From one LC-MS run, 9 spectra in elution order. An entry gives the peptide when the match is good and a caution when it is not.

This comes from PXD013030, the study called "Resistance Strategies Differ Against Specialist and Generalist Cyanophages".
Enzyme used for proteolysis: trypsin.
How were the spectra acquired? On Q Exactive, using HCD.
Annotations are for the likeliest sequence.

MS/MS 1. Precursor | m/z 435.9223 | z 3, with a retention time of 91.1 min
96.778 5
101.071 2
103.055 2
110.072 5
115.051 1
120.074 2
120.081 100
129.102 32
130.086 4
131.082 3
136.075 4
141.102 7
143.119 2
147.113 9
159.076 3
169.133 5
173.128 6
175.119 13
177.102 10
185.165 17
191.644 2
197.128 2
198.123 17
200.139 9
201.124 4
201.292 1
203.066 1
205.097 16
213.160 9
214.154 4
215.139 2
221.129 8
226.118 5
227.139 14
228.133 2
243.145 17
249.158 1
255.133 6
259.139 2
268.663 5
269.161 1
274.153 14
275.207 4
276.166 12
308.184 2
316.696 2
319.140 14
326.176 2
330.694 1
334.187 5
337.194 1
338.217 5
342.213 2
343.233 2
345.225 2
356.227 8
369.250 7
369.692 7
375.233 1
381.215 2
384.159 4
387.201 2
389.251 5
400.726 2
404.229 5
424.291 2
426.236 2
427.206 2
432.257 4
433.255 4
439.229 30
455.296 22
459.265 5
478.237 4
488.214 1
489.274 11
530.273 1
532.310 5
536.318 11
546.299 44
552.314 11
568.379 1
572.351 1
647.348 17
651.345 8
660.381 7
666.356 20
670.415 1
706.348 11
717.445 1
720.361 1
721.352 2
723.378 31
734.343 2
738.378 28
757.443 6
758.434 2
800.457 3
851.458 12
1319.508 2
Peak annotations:
- 115.051: b1
- 120.081: immonium F
- 129.102: y1-H2O
- 130.086: y1-NH3
- 147.113: y1
- 226.118: b2-NH3
- 243.145: b2
- 268.663: y4²⁺
- 275.207: y2
- 326.176: y5²⁺
- 338.217: b3-H2O
- 356.227: b3
- 369.692: y6²⁺
- 389.251: y3
- 426.236: y7²⁺
- 455.296: b4
- 532.310: y9²⁺
- 536.318: y4
- 568.379: b5
- 651.345: y5
- 720.361: y6-H2O
- 721.352: y6-NH3
- 738.378: y6
- 851.458: y7
Rank 1: (cam)-GKLVLSDFNKK (70%) or GK(cam)LVLSDFNKK (20%) or other (10%)
Positional isomers that this scan does not fully resolve.

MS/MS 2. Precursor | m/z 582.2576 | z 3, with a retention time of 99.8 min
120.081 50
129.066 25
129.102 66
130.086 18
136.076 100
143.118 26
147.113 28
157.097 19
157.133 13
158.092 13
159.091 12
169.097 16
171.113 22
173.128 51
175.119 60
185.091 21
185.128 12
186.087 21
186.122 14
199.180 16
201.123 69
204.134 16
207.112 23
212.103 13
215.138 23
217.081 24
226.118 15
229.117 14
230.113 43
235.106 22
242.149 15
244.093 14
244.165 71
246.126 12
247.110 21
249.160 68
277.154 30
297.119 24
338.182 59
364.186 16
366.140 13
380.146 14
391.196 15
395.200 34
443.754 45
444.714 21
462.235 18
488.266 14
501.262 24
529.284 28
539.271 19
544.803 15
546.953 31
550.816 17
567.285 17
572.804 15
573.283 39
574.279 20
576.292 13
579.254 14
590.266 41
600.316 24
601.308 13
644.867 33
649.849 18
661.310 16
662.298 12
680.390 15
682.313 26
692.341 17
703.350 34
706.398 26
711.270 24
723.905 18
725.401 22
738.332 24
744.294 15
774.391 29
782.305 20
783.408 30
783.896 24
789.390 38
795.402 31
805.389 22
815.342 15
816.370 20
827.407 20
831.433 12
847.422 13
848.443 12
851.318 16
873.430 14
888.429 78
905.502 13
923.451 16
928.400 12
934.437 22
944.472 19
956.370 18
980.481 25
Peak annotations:
- 120.081: immonium F
- 158.092: y1-NH3
- 175.119: y1
- 395.200: y6²⁺
- 579.254: y4
- 692.341: y5
- 711.270: b5
- 782.305: b6
- 789.390: y6
- 956.370: b8
Rank 1: M(diox)RFEDASSPLM(ox)EQR (35%) or other (65%)

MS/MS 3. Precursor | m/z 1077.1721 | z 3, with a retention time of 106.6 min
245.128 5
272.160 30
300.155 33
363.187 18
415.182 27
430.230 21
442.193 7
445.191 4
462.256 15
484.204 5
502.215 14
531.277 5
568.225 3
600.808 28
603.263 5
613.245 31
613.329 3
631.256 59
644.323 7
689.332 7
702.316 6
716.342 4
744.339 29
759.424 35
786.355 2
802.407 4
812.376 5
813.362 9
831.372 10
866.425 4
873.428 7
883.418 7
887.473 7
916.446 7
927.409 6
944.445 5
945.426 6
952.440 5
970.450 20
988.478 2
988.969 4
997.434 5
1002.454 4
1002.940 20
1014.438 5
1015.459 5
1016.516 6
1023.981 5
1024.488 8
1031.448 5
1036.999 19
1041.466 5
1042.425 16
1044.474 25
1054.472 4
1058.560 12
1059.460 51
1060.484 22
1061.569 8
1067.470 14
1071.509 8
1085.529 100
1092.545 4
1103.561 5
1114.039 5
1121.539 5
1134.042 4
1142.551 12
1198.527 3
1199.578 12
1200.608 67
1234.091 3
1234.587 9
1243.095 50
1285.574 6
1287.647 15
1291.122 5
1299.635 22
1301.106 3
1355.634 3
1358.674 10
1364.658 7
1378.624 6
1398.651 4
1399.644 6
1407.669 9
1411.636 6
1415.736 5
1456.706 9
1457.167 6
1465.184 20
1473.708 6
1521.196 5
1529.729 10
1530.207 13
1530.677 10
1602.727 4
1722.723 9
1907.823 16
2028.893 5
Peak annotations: no assignments
Rank 1: unidentified

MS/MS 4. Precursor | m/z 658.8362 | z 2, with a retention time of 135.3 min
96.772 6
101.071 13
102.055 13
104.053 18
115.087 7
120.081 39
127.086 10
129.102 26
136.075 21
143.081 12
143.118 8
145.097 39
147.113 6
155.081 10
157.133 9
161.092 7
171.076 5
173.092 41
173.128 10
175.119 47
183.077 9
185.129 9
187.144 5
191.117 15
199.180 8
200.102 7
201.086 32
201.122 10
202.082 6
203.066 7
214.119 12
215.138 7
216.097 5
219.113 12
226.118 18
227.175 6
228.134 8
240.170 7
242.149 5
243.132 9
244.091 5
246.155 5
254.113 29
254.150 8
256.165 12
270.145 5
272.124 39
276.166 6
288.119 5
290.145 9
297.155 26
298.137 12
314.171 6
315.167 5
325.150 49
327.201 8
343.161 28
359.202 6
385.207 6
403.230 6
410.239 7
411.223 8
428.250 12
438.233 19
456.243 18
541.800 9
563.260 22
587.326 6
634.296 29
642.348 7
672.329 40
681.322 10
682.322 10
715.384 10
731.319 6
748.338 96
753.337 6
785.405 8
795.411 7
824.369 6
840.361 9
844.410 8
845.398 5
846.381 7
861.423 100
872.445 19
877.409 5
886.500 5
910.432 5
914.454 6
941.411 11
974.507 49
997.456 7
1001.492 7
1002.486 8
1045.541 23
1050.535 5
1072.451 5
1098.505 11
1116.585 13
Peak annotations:
- 102.055: a1
- 115.087: int(AA-CO)
- 143.081: int(AA)
- 157.133: int(AL-CO)
- 173.092: a2
- 175.119: y1
- 183.077: b2-H2O
- 185.129: int(AL)
- 199.180: int(LL-CO)
- 201.086: b2
- 214.119: int(AAA)
- 227.175: int(LL)
- 228.134: int(LN)
- 254.113: b3-H2O
- 256.165: int(AAL)
- 272.124: b3
- 290.145: y2
- 315.167: a4
- 325.150: b4-H2O
- 327.201: int(AAAL)
- 343.161: b4
- 403.230: y3
- 428.250: a5
- 438.233: b5-H2O
- 456.243: b5
- 563.260: y4
- 634.296: y5
- 731.319: y6-NH3
- 748.338: y6
- 861.423: y7
- 974.507: y8
- 1045.541: y9
- 1116.585: y10
Rank 1: EAAALLNAC(cam)LDR (99%)
Bonds covered: 10 of 11

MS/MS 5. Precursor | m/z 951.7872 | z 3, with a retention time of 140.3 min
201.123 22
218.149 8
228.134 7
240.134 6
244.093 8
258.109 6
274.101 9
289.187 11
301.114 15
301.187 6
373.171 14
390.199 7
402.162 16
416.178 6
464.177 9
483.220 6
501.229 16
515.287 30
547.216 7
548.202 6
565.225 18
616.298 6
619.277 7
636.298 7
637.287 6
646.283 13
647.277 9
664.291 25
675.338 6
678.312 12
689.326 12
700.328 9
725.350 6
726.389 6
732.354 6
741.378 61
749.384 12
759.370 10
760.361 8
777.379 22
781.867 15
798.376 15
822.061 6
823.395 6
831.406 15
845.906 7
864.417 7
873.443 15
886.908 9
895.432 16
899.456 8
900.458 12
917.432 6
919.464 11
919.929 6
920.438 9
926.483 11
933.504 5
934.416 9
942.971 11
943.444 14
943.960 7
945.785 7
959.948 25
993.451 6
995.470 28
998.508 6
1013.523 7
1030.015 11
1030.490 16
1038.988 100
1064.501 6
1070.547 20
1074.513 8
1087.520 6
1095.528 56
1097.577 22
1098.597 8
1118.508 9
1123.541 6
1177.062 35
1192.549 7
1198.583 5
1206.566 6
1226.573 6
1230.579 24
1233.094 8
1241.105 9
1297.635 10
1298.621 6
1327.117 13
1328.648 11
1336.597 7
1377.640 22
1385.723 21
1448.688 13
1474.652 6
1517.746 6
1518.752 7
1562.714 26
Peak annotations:
- 201.123: b2
- 218.149: y2
- 228.134: int(QV)
- 240.134: b3-H2O
- 244.093: int(DQ)
- 258.109: int(EQ)
- 274.101: int(TGD)
- 289.187: y3
- 301.114: int(GDQ)
- 373.171: b4
- 402.162: int(TGDQ)
- 416.178: int(SAEQ)
- 464.177: int(GDQY)
- 483.220: b5-H2O
- 501.229: b5
- 515.287: y5
- 636.298: a6
- 646.283: b6-H2O
- 647.277: b6-NH3
- 664.291: b6
- 689.326: y12²⁺
- 741.378: y7
- 749.384: a7
- 759.370: b7-H2O
- 760.361: b7-NH3
- 777.379: b7
- 781.867: y14²⁺
- 831.406: y15²⁺
- 864.417: b8
- 886.908: y16-NH3²⁺
- 895.432: y16²⁺
- 917.432: b9-H2O
- 926.483: y8
- 945.785: precursor-H2O³⁺
- 959.948: y17²⁺
- 995.470: y18²⁺
- 1013.523: y9
- 1030.490: y19-NH3²⁺
- 1038.988: y19²⁺
- 1064.501: b10
- 1070.547: y10
- 1095.528: y20²⁺
- 1177.062: y21²⁺
- 1192.549: b11
- 1230.579: y11
- 1241.105: y22²⁺
- 1298.621: y23²⁺
- 1327.117: y24²⁺
- 1377.640: y12
- 1448.688: y13
- 1562.714: y14
Rank 1: VTGDQYISAEQVNAFC(cam)GSK(cam)PEPEAAK (90%)
Bonds covered: 21 of 25

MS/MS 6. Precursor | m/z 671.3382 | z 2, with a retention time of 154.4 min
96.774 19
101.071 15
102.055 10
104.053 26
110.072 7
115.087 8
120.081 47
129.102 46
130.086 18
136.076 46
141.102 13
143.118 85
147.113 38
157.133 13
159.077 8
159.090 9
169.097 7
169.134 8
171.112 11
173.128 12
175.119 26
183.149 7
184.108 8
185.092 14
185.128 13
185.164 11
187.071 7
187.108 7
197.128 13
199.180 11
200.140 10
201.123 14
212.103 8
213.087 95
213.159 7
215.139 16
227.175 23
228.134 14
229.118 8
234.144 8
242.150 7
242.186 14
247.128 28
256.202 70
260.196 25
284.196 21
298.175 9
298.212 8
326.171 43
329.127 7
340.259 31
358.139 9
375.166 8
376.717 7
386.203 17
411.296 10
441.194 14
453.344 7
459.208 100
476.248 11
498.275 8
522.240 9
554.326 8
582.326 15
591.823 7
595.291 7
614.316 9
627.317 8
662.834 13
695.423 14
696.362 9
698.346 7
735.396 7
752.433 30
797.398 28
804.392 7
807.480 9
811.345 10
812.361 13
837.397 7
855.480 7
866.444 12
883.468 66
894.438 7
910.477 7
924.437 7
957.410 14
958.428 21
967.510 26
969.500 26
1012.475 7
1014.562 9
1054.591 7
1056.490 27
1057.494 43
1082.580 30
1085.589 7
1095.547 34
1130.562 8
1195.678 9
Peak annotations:
- 104.053: immonium M
- 200.140: b2
- 229.118: y2-H2O
- 247.128: y2
- 326.171: int(PDL)
- 376.717: b7²⁺
- 386.203: b3
- 441.194: y4-H2O
- 459.208: y4
- 498.275: int(PVLGM)
- 554.326: a5
- 582.326: b5
- 735.396: b7-NH3
- 752.433: b7
- 855.480: a8
- 866.444: b8-NH3
- 883.468: b8
- 1095.547: b10
Rank 1: KAE(cam)PVLGMPDLD (70%) or other (30%)

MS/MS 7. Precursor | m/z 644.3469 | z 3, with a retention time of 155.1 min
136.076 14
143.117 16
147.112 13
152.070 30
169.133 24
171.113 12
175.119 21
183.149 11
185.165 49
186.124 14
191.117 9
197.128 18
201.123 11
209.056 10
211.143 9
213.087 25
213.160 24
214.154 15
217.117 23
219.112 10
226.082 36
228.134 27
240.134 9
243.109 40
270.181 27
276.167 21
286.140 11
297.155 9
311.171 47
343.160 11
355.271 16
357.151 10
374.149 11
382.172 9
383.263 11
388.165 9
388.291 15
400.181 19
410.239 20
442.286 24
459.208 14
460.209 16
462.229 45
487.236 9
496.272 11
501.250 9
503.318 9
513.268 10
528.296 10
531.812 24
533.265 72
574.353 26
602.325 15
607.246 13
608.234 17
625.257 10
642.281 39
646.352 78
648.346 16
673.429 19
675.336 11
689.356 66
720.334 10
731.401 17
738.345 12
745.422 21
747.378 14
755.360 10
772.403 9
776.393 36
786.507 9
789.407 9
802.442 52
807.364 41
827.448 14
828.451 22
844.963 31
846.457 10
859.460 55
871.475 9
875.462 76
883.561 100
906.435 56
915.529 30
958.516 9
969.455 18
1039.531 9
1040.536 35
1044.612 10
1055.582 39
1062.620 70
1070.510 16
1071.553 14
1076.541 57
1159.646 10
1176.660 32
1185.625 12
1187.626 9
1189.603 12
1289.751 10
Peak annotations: no assignments
Rank 1: unknown

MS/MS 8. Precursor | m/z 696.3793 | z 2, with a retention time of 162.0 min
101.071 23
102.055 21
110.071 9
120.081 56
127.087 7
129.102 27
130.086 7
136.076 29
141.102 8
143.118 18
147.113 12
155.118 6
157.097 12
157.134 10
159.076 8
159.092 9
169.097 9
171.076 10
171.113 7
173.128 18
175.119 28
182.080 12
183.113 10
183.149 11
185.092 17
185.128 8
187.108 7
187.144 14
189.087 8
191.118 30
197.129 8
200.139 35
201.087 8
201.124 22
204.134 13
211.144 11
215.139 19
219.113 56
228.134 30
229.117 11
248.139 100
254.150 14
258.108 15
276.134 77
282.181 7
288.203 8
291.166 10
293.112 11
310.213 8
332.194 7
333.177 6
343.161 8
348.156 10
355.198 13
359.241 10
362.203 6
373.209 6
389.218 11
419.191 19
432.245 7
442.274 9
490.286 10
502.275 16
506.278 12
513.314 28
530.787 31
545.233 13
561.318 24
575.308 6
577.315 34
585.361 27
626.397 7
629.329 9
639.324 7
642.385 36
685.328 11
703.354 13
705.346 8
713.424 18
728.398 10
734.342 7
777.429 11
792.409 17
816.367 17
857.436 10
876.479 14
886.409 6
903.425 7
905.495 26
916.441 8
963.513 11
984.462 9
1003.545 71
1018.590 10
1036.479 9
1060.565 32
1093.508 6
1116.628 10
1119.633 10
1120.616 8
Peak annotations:
- 120.081: immonium F
- 129.102: y1-H2O
- 130.086: y1-NH3
- 136.076: immonium Y
- 147.113: y1
- 191.118: a2
- 219.113: b2
- 282.181: int(API)
- 310.213: int(PIV)
- 332.194: b3
- 333.177: y2
- 348.156: int(PSY)
- 419.191: int(PSYA)
- 432.245: y3
- 530.787: y9²⁺
- 629.329: int(PSYAPI)
- 642.385: y5
- 713.424: y6
- 876.479: y7
- 963.513: y8
- 1060.565: y9
Rank 1: AFLPSYAPIVE(cam)K (70%) or AFLPSYAPIVEK(cam) (5%) or other (25%)
Positional isomers that this scan does not fully resolve.

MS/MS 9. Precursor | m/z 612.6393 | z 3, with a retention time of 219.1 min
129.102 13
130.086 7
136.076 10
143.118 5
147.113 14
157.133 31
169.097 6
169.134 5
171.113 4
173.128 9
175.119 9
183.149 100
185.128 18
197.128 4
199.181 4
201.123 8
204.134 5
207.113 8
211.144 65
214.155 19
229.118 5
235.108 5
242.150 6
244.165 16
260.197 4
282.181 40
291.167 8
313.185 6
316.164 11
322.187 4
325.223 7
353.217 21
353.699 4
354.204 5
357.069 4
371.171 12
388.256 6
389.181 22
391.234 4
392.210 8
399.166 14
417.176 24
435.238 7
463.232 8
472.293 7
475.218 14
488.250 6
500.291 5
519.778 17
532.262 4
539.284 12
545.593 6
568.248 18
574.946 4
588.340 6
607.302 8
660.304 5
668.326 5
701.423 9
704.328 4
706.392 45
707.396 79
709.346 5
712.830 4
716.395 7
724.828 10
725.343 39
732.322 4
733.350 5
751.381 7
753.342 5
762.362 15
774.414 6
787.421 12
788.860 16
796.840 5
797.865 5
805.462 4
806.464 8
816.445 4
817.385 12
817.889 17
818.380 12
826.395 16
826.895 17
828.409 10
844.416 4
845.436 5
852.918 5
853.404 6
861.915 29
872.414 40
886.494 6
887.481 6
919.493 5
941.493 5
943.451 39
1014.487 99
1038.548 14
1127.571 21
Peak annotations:
- 129.102: y1-H2O
- 130.086: y1-NH3
- 147.113: y1
- 157.133: a2
- 185.128: b2
- 260.197: y2
- 313.185: b3
- 388.256: y3
- 435.238: y8-H2O²⁺
- 574.946: y15³⁺
- 588.340: y5
- 701.423: y6
- 712.830: y12²⁺
- 762.362: y13²⁺
- 816.445: y7
- 817.385: y14-H2O²⁺
- 817.889: y14-NH3²⁺
- 826.395: y14²⁺
- 826.895: y14²⁺ iso1
- 852.918: y15-H2O²⁺
- 853.404: y15-NH3²⁺
- 861.915: y15²⁺
- 887.481: y8
Rank 1: LAQVEQLEADLAEQLK, carrying a calcium ion in place of two protons (+37.947 Da) at an undetermined site (90%)